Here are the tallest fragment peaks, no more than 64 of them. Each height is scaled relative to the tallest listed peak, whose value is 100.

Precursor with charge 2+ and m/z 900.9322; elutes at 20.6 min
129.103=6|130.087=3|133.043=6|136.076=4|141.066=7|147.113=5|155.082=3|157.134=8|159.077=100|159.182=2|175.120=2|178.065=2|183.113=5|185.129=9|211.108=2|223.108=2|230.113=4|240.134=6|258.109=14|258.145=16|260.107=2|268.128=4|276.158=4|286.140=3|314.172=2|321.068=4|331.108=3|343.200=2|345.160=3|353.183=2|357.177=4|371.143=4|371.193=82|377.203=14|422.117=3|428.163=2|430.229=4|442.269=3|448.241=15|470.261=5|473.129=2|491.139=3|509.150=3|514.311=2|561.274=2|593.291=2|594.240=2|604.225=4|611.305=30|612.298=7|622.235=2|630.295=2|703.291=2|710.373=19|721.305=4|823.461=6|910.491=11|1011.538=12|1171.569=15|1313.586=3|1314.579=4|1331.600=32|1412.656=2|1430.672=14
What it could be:
1. IAE[+57.0215]VC[+57.0215]C[+57.0215]TSIVYATEK (45%)
2. LAE[+57.0215]VC[+57.0215]C[+57.0215]TSIVYATEK (45%)
The sequence fits with Ile and with Leu.
Annotation under the best match:
y1-H2O: 129.10
y1-NH3: 130.09
imm C(cam): 133.04
imm Y: 136.08
y1: 147.11
a2: 157.13
b2: 185.13
AE[+57.0215]-CO internal: 230.11
AE[+57.0215] internal: 258.11
y2-H2O: 258.15
VC[+57.0215] internal: 260.11
E[+57.0215]V-H2O internal: 268.13
y2: 276.16
E[+57.0215]V internal: 286.14
C[+57.0215]C[+57.0215] internal: 321.07
a3: 343.20
b3-H2O: 353.18
AE[+57.0215]V internal: 357.18
b3: 371.19
y3: 377.20
C[+57.0215]C[+57.0215]T internal: 422.12
y4-H2O: 430.23
a4: 442.27
y4: 448.24
b4: 470.26
C[+57.0215]C[+57.0215]TS internal: 509.15
y5-H2O: 593.29
y5: 611.31
b5: 630.30
y6: 710.37
y7: 823.46
y8: 910.49
y9: 1011.54
y10: 1171.57
y11-H2O: 1313.59
y11-NH3: 1314.58
y11: 1331.60
y12-H2O: 1412.66
y12: 1430.67

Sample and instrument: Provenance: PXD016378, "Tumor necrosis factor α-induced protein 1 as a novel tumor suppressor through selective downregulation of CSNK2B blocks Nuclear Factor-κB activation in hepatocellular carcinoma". Sample: Homo sapiens. Sample conditions: strain: MHCC97H; material: cells; genotype: overexpression of Myc-tagged TNFAIP1; treatment: anti-Myc co-immunoprecipitation; extract: anti-Myc pull-down, in-gel tryptic digest. The protease used was trypsin. Fragmentation: HCD; instrument: Q Exactive HF-X.